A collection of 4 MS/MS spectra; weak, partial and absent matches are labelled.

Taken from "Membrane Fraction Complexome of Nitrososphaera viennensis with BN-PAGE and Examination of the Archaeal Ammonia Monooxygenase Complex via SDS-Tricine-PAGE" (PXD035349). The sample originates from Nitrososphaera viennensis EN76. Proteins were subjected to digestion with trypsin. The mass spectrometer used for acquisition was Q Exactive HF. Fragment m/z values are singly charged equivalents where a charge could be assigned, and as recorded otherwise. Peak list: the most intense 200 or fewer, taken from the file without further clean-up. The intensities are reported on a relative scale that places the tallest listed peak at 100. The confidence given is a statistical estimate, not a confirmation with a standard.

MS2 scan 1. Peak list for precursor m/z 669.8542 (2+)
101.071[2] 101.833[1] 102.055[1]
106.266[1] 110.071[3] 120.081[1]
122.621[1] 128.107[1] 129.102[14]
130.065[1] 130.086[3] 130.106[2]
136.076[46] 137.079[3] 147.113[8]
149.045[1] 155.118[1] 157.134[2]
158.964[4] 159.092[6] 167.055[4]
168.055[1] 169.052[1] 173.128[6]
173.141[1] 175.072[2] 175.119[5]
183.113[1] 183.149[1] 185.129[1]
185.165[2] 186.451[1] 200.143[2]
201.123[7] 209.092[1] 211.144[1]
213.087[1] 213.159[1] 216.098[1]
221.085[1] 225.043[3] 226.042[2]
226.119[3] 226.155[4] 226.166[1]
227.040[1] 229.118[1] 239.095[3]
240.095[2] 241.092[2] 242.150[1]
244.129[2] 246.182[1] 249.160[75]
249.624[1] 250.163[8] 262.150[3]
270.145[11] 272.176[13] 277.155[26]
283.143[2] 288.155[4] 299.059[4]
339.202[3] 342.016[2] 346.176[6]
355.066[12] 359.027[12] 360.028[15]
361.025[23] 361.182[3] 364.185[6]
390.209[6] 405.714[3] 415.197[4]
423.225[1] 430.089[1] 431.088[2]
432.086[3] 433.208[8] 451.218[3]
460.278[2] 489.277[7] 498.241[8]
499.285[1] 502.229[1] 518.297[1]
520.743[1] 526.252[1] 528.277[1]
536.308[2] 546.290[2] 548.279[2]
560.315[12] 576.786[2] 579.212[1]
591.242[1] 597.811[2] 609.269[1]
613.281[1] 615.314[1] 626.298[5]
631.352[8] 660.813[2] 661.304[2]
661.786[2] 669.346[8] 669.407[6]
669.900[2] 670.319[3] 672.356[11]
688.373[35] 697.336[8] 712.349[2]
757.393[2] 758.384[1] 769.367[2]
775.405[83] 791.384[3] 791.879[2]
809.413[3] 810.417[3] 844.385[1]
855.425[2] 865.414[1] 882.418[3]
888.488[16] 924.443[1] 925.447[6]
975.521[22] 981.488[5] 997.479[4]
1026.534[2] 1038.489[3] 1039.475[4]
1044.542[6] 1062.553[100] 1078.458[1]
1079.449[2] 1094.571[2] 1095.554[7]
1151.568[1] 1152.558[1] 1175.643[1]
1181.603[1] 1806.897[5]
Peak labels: y1 +R at 175.12 | y2 +S at 262.15 | y3 +Q at 390.21 | y4 +V at 489.28 | y5 +A at 560.32 | y6 +A at 631.35 | y7 +G at 688.37 | y8 +S at 775.41 | y9 +L at 888.49 | y10 +S at 975.52 | y11 +S at 1062.55 | y12 +I at 1175.64 | b2 +YI at 277.16 | b3 +S at 364.19 | b4 +S at 451.22 | y8-H2O at 757.39 | y8-NH3 at 758.38 | y11-H2O at 1044.54 | b3-H2O at 346.18 | b4-H2O at 433.21 | b5-H2O at 546.29 | a2 at 249.16 | a4 at 423.23 | int IS-CO at 173.13 | int SS at 175.07 | int IS-H2O at 183.11 | int IS at 201.12 | int QS at 216.10 | int AAV at 242.15 | int ISS-H2O at 270.15 | int ISS at 288.16 | immonium Q at 101.07 | immonium Y at 136.08 | immonium Y iso1 at 137.08 | a2 iso1 at 250.16
Possible identities:
  YISSLSGAAVQSR, confident, 99%
Protein match: DUF2070-domain containing protein (NVIE_001540, A0A060HFG8)

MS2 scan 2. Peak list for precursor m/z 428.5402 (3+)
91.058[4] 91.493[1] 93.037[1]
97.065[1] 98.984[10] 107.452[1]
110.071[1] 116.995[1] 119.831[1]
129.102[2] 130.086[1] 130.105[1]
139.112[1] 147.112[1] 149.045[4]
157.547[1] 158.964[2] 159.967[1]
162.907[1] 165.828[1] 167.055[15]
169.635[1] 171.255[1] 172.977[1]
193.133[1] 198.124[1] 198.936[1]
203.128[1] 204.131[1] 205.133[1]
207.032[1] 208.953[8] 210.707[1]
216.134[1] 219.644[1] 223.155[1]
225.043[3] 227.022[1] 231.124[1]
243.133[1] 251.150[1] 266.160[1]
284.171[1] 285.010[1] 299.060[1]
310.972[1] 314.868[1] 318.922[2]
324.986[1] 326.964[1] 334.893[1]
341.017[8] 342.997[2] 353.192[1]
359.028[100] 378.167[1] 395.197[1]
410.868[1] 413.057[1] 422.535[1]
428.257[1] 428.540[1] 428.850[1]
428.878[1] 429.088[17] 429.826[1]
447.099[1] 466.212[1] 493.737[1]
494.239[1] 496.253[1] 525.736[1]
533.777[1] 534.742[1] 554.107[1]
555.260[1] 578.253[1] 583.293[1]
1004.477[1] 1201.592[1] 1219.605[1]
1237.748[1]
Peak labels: y1 +K at 147.11 | y2 +H at 284.17 | y7 2+ at 466.21 | y8 2+ +H at 534.74 | b2 +SK at 216.13 | b3 +H at 353.19 | y1-H2O at 129.10 | y1-NH3 at 130.09 | y2-H2O at 266.16 | y3-H2O at 395.20 | y4-CH4SO at 496.25 | y8-CH4SO at 1004.48 | y8-H2O 2+ at 525.74 | b2-H2O at 198.12 | precursor-H2O 3+ at 422.54 | precursor 3+ at 428.54 | immonium H at 110.07 | y1-H2O iso1 at 130.11
Possible identities:
  SKHLEEM[Oxidation]EHK, possible, 60%

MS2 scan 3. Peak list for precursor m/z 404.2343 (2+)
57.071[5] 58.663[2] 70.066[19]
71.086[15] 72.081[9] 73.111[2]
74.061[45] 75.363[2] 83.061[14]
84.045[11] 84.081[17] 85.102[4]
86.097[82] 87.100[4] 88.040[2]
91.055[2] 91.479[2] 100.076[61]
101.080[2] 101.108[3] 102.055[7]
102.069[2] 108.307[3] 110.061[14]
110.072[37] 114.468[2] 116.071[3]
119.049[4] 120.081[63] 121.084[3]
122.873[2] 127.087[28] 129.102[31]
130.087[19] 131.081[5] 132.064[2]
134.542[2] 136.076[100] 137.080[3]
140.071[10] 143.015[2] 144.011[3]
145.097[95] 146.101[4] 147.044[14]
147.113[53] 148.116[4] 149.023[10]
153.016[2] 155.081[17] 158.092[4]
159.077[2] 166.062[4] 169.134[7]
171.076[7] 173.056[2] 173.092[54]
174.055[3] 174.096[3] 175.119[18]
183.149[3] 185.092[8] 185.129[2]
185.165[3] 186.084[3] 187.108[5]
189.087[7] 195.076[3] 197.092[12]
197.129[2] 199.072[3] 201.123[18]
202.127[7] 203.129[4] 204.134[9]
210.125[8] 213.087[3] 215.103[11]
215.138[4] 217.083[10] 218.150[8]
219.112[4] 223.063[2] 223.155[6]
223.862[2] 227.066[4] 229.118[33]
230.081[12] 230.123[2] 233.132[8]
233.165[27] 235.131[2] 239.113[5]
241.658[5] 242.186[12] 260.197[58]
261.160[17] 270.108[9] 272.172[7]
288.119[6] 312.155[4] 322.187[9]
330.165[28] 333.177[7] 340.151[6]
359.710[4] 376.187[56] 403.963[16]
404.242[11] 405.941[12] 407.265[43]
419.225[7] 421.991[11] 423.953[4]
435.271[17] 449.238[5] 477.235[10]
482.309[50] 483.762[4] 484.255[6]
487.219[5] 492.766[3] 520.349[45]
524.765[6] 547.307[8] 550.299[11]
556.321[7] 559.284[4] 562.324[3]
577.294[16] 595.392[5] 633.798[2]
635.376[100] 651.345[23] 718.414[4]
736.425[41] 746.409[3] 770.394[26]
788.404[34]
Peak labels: y1 +K at 147.11 | y2 +L at 260.20 | y3 +F at 407.27 | b2 +VT at 201.12 | b3 +E at 330.17 | y1-H2O at 129.10 | y1-NH3 at 130.09 | y2-H2O at 242.19 | b3-H2O at 312.16 | immonium V at 72.08 | immonium T at 74.06 | immonium E-H2O at 84.05 | immonium K-NH3 at 84.08 | immonium L/I at 86.10 | immonium K at 101.11 | immonium E at 102.06 | immonium F at 120.08 | immonium L/I iso1 at 87.10 | immonium F iso1 at 121.08 | y1 iso1 at 148.12
Possible identities:
  VTEAFLK, probable, 95%
Protein match: 3-demethylubiquinone-9 3-methyltransferase (NVIE_028870, A0A060HVT4)

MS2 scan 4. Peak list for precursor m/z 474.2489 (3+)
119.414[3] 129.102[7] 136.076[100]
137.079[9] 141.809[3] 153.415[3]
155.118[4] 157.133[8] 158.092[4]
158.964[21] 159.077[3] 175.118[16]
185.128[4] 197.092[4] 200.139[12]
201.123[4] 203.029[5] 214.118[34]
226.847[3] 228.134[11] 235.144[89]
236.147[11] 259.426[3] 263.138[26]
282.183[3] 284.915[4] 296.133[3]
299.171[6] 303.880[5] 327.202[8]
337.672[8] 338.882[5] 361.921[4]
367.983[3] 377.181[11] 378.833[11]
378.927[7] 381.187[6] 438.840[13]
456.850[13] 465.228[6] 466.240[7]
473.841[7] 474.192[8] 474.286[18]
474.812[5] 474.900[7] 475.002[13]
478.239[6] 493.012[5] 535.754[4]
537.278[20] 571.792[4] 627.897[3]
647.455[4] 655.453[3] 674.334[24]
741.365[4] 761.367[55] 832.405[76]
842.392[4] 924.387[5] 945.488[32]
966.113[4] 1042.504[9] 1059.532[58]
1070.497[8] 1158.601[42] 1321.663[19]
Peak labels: y1 +R at 175.12 | y3 +YQ at 466.24 | y4 +A at 537.28 | y5 +H at 674.33 | y5 2+ at 337.67 | y6 +S at 761.37 | y6 2+ at 381.19 | y7 +A at 832.41 | y8 +L at 945.49 | y9 +N at 1059.53 | y10 +V at 1158.60 | y11 +Y at 1321.66 | b2 +VY at 263.14 | y1-NH3 at 158.09 | y9-NH3 at 1042.50 | a2 at 235.14 | int LA-CO at 157.13 | int AS at 159.08 | int LA at 185.13 | int NL-CO at 200.14 | int VN at 214.12 | int NL at 228.13 | int ASH at 296.13 | int NLA at 299.17 | int VNL at 327.20 | int YVN at 377.18 | immonium Y at 136.08 | immonium Y iso1 at 137.08 | a2 iso1 at 236.15
Possible identities:
  VYVNLASHAYQR, confident, 99%
Protein match: 50S ribosomal protein L4p (rpl4p, A0A060HNB3)